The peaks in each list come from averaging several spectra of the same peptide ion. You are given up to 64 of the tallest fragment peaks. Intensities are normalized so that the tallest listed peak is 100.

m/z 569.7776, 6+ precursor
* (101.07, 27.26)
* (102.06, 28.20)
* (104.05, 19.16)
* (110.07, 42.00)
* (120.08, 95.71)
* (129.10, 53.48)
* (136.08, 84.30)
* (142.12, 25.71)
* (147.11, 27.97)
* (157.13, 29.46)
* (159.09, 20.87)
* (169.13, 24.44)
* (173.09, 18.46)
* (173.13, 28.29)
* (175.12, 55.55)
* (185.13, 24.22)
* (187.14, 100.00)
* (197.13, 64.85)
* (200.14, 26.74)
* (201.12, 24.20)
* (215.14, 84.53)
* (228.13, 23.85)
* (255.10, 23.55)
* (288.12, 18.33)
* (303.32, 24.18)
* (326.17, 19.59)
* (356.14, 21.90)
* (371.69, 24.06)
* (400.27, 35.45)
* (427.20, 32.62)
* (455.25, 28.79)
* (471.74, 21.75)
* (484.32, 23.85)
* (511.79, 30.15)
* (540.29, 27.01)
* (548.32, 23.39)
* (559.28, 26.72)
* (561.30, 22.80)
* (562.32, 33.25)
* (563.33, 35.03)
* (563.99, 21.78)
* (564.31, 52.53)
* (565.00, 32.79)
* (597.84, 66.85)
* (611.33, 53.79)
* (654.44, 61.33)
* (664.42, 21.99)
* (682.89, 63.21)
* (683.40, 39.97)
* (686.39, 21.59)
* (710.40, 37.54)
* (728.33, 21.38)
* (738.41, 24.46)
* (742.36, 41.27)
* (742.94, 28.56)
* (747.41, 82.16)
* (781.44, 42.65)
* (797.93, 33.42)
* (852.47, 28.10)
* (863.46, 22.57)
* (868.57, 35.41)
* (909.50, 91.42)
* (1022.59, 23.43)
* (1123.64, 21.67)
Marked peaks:
175.12: y1
427.20: y3
540.29: y4
611.33: y5
742.36: y6
371.69: y6^2
471.74: y8^2
559.28: b5-H2O
101.07: a1
102.06: imm. E
104.05: imm. M
110.07: imm. H
136.08: imm. Y
Call: QYITALN(deam)IIHYM(ox)HDKYSYEASLMALHDR (possible)

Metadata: The sample originates from Escherichia coli. Method used for fragmentation: HCD.